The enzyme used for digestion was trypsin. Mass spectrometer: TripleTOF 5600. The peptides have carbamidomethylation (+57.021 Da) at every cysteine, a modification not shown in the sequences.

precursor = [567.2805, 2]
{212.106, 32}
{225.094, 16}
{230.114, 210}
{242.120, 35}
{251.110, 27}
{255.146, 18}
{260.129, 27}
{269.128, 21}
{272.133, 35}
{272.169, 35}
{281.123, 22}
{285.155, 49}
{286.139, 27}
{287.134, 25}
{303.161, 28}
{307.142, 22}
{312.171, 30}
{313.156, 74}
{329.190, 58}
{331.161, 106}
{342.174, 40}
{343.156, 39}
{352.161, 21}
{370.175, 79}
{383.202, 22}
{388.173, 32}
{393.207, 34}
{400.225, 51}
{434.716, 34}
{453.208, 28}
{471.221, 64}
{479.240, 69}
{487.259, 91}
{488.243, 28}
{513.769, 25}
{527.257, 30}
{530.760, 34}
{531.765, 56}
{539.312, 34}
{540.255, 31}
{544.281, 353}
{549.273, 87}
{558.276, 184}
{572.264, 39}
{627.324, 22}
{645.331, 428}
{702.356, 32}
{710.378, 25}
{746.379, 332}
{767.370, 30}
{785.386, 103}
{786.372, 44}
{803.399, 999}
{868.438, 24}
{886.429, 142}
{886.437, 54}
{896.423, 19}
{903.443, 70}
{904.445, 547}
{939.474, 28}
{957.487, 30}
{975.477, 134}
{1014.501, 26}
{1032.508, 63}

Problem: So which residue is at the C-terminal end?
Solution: It is arginine (R).

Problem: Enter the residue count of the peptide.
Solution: The peptide has 13 residues.

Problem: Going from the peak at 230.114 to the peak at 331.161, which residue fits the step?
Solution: Here the gap is 101.047, a match for threonine (T) with its residue mass of 101.048.

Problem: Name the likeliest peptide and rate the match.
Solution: TGATGTTGSAGPR
Probability: 99%

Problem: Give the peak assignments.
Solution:
ion	m/z
b3-H2O	212.106
b3	230.114
y2-NH3	255.146
y2	272.169
GATG internal	287.134
y3-NH3	312.171
b4-H2O	313.156
y3	329.190
b4	331.161
b5-H2O	370.175
y4-NH3	383.202
y4	400.225
b6-H2O	471.221
y11-H2O++	479.240
y5	487.259
y11++	488.243
y6-NH3	527.257
y6	544.281
precursor-H2O++	558.276
b7-H2O	572.264
y7-H2O	627.324
y7	645.331
y8	746.379
y9-H2O	785.386
y9-NH3	786.372
y9	803.399
y10-H2O	886.437
y10	904.445
y11-H2O	957.487
y11	975.477
y12-H2O	1014.501
y12	1032.508

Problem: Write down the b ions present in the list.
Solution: b3 and b4.